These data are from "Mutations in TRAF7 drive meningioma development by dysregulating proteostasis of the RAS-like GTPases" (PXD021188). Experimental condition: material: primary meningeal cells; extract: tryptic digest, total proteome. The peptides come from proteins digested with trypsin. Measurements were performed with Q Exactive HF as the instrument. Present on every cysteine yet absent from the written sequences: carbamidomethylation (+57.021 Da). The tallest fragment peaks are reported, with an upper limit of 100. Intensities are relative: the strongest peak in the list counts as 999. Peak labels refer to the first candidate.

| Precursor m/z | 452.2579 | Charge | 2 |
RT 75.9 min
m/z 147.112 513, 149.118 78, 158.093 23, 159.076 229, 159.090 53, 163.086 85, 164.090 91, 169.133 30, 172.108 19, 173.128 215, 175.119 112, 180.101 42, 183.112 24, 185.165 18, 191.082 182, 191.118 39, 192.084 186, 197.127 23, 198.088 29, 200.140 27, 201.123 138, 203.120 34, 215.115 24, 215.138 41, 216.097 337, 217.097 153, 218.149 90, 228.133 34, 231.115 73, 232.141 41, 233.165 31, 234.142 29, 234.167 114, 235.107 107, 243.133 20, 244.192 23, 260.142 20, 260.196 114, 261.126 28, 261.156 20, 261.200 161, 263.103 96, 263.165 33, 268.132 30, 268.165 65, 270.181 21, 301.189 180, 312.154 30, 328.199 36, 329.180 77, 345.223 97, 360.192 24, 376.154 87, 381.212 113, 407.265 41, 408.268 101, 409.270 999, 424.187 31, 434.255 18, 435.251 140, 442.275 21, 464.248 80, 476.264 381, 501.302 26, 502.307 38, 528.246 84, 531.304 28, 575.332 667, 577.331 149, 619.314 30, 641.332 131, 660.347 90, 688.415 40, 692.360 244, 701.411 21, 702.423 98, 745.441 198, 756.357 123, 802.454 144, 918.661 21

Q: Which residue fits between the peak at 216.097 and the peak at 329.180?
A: The gap amounts to 113.083; the matching residue is leucine or isoleucine (L/I) at residue mass 113.084.

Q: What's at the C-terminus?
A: Arginine, R.

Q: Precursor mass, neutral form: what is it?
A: The m/z less the proton mass (1.00728), all multiplied by 2, is 902.501 Da.

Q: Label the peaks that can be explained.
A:
y1 +R	175.119
y2 +G	232.141
y3 +L	345.223
y4 +M	476.264
y5 +V	575.332
y6 +I	688.415
y7 +G	745.441
y8 +G	802.454
b2 +TG	159.076
b3 +G	216.097
b4 +I	329.180
y1-NH3	158.093
y2-NH3	215.115
y3-NH3	328.199
b3-H2O	198.088
a4	301.189
GGI internal	228.133
GIV internal	270.181

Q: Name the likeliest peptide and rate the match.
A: TGGIVMLGR
Match confidence: 99%
Next best: none found